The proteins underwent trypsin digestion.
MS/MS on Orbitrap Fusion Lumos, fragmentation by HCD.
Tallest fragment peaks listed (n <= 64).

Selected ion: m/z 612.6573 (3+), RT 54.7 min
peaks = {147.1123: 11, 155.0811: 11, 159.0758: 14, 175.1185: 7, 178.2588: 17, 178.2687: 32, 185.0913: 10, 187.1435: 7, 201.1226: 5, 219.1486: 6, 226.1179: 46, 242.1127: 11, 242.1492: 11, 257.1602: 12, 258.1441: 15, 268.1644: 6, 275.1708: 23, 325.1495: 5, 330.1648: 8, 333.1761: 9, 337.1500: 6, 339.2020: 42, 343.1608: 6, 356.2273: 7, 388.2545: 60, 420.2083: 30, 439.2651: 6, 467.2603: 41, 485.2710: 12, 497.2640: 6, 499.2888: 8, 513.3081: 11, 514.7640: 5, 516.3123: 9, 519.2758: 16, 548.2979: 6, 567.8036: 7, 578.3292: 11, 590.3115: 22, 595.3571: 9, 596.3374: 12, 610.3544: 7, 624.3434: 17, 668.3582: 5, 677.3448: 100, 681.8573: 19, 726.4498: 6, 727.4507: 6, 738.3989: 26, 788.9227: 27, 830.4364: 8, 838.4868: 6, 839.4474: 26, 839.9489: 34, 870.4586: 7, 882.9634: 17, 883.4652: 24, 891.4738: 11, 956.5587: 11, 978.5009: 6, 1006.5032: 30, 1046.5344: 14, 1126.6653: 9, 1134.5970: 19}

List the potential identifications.
ASTTLDIKDTISAVSGEK
Certainty: 99%

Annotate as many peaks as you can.
147.1123 y1; 159.0758 b2; 201.1226 internal IS; 242.1127 b3-H2O; 258.1441 y2-H2O; 330.1648 internal TLD; 333.1761 y3; 343.1608 b4-H2O; 420.2083 y4; 514.7640 b10-H2O^2; 519.2758 y5; 567.8036 y11^2; 590.3115 y6; 624.3434 y12^2; 677.3448 y7; 681.8573 y13^2; 738.3989 y14^2; 788.9227 y15^2; 830.4364 y16-H2O^2; 839.4474 y16^2; 839.9489 y16^2+i; 882.9634 y17^2; 883.4652 y17^2+i; 891.4738 y9; 1006.5032 y10; 1046.5344 b10; 1134.5970 y11

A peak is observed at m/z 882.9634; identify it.
The peak at m/z 882.9634 is the ion y17^2, which here means the last 17 residues (STTLDIKDTISAVSGEK), charge 2+.